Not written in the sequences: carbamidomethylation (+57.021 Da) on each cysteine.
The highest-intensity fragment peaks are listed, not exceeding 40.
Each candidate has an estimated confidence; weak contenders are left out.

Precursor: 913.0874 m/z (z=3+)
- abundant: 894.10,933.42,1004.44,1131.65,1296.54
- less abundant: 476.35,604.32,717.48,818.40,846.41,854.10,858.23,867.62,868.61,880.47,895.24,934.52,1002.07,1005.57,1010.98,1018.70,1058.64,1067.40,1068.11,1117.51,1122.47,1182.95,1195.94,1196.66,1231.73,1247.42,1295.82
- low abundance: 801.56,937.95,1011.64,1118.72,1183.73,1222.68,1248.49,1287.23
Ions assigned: 476.35 [y4], 604.32 [y5 +Q], 717.48 [y6 +L], 846.41 [y7 +E], 933.42 [y8 +S], 1004.44 [y9 +A], 1117.51 [y10 +L], 867.62 [b14^2], 1010.98 [b17^2 +ASE], 1067.40 [b18^2 +L], 1131.65 [b19^2 +Q], 1195.94 [b20^2 +E], 1231.73 [b21^2 +A], 1296.54 [b22^2 +E], 818.40 [b14-H3PO4^2], 854.10 [b15-H3PO4^2], 894.10 [b15-H2O^2], 1002.07 [b17-H2O^2], 1018.70 [b18-H3PO4^2], 1058.64 [b18-H2O^2], 1222.68 [b21-H2O^2], 1247.42 [b22-H3PO4^2], 1287.23 [b22-H2O^2], 880.47 [precursor-H3PO4^3], 934.52 [y8 isotope], 1005.57 [y9 isotope]
Match: EILQS[Phospho]ESFKEEGYLASELQEAEK - 60%; alternatively EILQSES[Phospho]FKEEGYLASELQEAEK - 35%; alternatively EILQSESFKEEGY[Phospho]LASELQEAEK - 5%
Precursor neutral mass: 2736.240 Da

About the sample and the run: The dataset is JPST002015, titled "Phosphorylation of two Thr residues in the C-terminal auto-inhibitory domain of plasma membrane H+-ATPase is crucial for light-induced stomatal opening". The sample is from Arabidopsis thaliana. Sample conditions: material: guard cell protoplasts; extract: phosphopeptides (HAMMOC enrichment). Proteolysis was carried out with trypsin. These spectra were measured on LTQ Orbitrap. MS2 resolution: low (0.5 m/z tolerance).